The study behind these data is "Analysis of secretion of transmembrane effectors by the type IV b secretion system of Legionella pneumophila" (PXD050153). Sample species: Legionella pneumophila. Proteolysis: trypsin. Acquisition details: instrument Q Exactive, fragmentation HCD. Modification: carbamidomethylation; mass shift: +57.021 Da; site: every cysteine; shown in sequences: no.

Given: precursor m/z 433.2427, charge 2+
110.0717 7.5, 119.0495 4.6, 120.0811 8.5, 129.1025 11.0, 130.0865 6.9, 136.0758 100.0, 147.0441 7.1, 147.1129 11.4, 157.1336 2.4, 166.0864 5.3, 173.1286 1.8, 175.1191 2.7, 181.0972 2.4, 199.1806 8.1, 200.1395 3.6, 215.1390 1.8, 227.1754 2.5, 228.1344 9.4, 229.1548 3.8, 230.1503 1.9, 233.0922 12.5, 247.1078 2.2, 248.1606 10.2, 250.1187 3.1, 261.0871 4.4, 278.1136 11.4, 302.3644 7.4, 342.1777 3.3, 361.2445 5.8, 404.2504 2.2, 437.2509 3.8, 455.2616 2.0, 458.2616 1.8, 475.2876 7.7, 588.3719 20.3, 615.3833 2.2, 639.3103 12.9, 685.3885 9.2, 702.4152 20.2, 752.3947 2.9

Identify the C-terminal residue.
Lysine, K.

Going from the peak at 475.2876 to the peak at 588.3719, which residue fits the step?
The spacing comes out at 113.0843. That corresponds to leucine or isoleucine (L/I), residue mass 113.0841.

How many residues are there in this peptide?
7 residues long.

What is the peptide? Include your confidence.
YNLNLTK - 99%

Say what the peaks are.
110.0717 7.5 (?), 119.0495 4.6 (?), 120.0811 8.5 (?), 129.1025 11.0 (y1-18), 130.0865 6.9 (y1-17), 136.0758 100.0 (immonium Y), 147.0441 7.1 (?), 147.1129 11.4 (y1), 157.1336 2.4 (?), 166.0864 5.3 (?), 173.1286 1.8 (?), 175.1191 2.7 (?), 181.0972 2.4 (?), 199.1806 8.1 (?), 200.1395 3.6 (int. NL-28), 215.1390 1.8 (int. LT), 227.1754 2.5 (?), 228.1344 9.4 (int. NL), 229.1548 3.8 (?), 230.1503 1.9 (y2-18), 233.0922 12.5 (?), 247.1078 2.2 (?), 248.1606 10.2 (y2), 250.1187 3.1 (a2), 261.0871 4.4 (b2-17), 278.1136 11.4 (b2), 302.3644 7.4 (?), 342.1777 3.3 (int. NLN), 361.2445 5.8 (y3), 404.2504 2.2 (?), 437.2509 3.8 (?), 455.2616 2.0 (int. NLNL), 458.2616 1.8 (y4-17), 475.2876 7.7 (y4), 588.3719 20.3 (y5), 615.3833 2.2 (?), 639.3103 12.9 (?), 685.3885 9.2 (y6-17), 702.4152 20.2 (y6), 752.3947 2.9 (?)

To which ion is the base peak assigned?
It is immonium Y at m/z 136.0758: the immonium ion of tyrosine.

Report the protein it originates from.
CDP-Glycerol:Poly(Glycerophosphate) glycerophosphotransferase (Q9RDZ2), residues 327 to 333; the same sequence is also encoded elsewhere (other genes: 1).

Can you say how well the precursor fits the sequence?
Theory gives m/z 433.2425; the error is then +0.4 ppm.

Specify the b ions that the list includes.
b2.